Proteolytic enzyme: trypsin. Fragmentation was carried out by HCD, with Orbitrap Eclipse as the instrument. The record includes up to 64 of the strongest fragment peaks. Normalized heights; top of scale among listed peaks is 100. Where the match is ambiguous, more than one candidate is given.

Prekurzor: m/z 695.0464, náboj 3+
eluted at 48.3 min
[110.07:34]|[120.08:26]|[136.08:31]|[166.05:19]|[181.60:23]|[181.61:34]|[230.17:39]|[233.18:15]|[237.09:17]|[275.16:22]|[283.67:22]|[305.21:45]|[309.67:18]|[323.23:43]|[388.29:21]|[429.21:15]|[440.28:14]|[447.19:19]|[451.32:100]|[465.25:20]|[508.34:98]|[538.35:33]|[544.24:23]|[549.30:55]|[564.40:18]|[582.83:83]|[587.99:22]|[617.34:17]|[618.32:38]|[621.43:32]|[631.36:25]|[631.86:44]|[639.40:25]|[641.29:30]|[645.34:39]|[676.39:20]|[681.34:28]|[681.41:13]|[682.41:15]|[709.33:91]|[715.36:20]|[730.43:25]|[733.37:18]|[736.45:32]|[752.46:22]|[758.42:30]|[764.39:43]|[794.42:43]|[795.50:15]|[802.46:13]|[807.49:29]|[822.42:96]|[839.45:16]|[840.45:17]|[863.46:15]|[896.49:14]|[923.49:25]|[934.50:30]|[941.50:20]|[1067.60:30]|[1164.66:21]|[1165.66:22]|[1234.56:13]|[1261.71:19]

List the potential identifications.
(+304.21)-PM(+15.99)C(+57.02)IPPPYADLGK(+304.21)
Probability correct: 0.95
Could also be: (+304.21)-P(+15.99)MC(+57.02)IPPPYADLGK(+304.21) 0.05
The fragments leave the site open.

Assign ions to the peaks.
451.32 → y1
508.34 → y2
822.42 → b4
709.33 → b3
582.83 → y8 2+
549.30 → b2
305.21 → tag ion
794.42 → a4
645.34 → b3-CH4SO
736.45 → y4
621.43 → y3
136.08 → immonium Y
1067.60 → y7
641.29 → internal-PPPYAD
758.42 → b4-CH4SO
807.49 → y5
681.34 → a3
631.36 → y9 2+
544.24 → internal-PPYAD
1165.66 → y8 13C
1164.66 → y8
1261.71 → y9
447.19 → internal-PYAD
429.21 → internal-PPYA